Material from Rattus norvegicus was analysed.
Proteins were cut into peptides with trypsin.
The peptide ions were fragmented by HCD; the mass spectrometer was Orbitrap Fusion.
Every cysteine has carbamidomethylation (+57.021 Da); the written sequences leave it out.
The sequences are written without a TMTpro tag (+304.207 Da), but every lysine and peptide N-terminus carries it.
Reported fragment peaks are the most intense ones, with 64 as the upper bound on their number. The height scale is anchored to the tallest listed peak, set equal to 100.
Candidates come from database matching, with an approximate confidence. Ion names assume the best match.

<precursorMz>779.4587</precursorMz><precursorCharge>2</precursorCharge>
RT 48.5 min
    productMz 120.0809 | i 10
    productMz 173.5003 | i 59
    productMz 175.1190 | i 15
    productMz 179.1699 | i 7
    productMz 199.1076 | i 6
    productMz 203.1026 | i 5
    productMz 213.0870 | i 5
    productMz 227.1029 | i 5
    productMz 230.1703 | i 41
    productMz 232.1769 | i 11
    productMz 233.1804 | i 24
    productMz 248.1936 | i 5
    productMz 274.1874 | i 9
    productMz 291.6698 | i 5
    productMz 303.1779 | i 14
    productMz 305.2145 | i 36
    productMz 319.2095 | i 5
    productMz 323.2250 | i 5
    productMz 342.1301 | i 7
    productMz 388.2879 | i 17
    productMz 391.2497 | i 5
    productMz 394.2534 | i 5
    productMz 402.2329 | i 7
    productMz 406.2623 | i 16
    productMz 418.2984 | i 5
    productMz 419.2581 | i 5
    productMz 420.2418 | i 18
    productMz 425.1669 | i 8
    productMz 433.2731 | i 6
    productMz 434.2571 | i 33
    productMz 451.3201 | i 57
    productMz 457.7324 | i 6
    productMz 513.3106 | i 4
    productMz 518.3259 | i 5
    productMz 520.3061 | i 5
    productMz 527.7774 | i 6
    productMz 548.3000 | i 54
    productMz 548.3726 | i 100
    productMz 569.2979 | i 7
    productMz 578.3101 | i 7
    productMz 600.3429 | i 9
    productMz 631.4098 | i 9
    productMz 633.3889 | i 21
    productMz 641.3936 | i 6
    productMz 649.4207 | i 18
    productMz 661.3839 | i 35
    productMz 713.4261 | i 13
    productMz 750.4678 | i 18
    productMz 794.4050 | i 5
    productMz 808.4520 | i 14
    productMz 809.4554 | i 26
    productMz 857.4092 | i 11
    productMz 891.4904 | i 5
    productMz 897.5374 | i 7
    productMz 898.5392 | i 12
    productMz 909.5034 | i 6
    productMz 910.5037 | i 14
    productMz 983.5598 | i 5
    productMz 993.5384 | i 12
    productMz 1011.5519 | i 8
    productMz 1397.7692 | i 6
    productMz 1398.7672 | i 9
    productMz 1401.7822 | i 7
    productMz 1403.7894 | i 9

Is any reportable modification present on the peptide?
None to report.

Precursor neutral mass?
A neutral mass of 1556.903 Da follows from (m/z − 1.00728) × 2.

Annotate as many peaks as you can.
* 451.3201 = y(1)
* 548.3726 = y(2)
* 649.4207 = y(3)
* 750.4678 = y(4)
* 897.5374 = y(5)
* 434.2571 = b(1)
* 548.3000 = b(2)
* 661.3839 = b(3)
* 808.4520 = b(4)
* 909.5034 = b(5)
* 631.4098 = y(3)-H2O
* 891.4904 = b(5)-H2O
* 406.2623 = a(1)
* 520.3061 = a(2)
* 633.3889 = a(3)
* 199.1076 = int. TP
* 203.1026 = int. TT
* 120.0809 = imm(F)
* 305.2145 = whole tag

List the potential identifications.
ENIFTTPK, 99%

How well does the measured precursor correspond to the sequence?
Against the calculated m/z of 779.4602, the error is -2.0 ppm.

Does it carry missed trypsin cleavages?
Count: 0.